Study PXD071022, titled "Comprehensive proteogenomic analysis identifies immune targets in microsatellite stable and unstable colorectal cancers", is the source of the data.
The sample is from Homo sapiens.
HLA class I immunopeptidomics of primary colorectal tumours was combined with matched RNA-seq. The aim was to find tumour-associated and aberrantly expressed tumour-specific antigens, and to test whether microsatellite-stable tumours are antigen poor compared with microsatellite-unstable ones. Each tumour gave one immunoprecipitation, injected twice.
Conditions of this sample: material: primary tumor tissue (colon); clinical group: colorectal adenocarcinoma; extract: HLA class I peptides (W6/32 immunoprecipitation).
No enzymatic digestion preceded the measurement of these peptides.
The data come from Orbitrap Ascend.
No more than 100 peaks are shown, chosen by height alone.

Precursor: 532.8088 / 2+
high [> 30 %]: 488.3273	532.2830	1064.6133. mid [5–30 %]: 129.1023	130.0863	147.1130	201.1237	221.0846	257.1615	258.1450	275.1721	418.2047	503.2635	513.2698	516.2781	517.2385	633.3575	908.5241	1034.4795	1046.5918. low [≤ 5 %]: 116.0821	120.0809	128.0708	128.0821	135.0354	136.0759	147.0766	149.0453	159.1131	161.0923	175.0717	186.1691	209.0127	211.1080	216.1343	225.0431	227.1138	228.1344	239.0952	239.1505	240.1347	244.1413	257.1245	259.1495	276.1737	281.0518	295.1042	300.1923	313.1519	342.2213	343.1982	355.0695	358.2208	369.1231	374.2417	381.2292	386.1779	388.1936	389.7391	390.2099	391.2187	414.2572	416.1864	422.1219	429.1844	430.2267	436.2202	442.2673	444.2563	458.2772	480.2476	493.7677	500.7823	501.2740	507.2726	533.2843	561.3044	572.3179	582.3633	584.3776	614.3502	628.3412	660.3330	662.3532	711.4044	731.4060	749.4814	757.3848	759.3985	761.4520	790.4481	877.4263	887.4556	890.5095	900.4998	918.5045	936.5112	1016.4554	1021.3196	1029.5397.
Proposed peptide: GVFKETKQK (firm)
Modified residues: none
Molecular formula: C48H81N13O14
Calculated mass: 1063.6026 Da
Explained intensity: 39%
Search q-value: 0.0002
Peak annotations: 120.0809 is imm(F), 129.1023 is a2, 130.0863 is y1-17, 147.1130 is y1, 257.1615 is y2-18, 258.1450 is y2-17, 259.1495 is y2-17+i, 275.1721 is y2, 276.1737 is y2+i, 381.2292 is y6^2, 561.3044 is b5, 633.3575 is y5, 662.3532 is b6, 761.4520 is y6, 790.4481 is b7, 890.5095 is y7-18, 900.4998 is b8-18, 908.5241 is y7, 918.5045 is b8, 1064.6133 is precursor